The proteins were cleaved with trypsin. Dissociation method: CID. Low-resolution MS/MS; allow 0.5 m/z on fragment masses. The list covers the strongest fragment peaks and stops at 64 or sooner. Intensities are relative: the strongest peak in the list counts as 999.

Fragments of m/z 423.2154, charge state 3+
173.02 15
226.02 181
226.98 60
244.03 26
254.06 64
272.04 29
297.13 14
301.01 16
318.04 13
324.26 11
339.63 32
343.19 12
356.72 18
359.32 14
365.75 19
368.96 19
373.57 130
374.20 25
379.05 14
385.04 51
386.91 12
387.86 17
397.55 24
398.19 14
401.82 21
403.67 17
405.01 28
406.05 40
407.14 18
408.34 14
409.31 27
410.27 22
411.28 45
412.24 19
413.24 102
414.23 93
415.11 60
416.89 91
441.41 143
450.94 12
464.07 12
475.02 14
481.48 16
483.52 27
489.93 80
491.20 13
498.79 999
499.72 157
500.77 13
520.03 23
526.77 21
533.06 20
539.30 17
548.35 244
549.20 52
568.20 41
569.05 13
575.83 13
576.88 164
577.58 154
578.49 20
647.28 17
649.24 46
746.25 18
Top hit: DGVDSFAFKPGK, 99%
Calculated mass: 1266.6245 Da | Cleavages seen: 4 of 11 | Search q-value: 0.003 | Residues the ladder does not order: S5-K12
Ion assignments:
441.41  y8 2+
498.79  y9 2+
548.35  y10 2+
576.88  y11 2+
272.04  b3
489.93  y9-H2O 2+
254.06  b3-H2O